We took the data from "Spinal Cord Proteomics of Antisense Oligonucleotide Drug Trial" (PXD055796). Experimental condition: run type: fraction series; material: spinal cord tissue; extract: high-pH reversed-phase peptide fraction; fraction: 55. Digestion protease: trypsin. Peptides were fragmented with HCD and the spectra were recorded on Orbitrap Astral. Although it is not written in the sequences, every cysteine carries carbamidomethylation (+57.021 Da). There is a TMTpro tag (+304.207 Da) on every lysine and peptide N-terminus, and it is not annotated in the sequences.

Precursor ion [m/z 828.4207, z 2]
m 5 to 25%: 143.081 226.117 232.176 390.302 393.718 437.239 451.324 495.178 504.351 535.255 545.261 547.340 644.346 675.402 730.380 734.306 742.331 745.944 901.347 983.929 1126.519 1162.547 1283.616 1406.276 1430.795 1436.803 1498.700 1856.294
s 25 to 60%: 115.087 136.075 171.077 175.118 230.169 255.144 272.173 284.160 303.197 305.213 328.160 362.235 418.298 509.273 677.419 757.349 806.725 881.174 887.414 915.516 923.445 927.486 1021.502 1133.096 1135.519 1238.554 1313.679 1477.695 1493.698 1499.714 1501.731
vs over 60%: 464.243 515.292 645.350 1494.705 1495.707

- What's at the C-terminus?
  Arginine, symbol R.

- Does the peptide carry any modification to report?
  The answer is no.

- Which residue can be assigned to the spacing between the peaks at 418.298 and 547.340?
  The two peaks differ by 129.042; this matches glutamate (E), residue mass 129.043.

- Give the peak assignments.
  - 136.075: imm(Y)
- 175.118: y1
- 255.144: y2-17
- 272.173: y2
- 305.213: intact tag
- 390.302: a1
- 418.298: b1
- 547.340: b2
- 923.445: y8
- 1021.502: b7
- 1238.554: y11
- 1283.616: b9

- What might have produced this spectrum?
  1. LEGEACGVYTPR: high

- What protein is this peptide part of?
  Insulin-like growth factor-binding protein 2 (IGFBP2, P18065), residues 93 to 104.

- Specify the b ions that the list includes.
  b1, b2, b7 and b9.

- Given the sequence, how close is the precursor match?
  The theoretical value, m/z 828.4227, yields a relative error of -2.5 ppm.

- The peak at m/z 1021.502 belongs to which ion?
  m/z 1021.502 = b7; the first 7 residues (LEGEACG), charge 1+.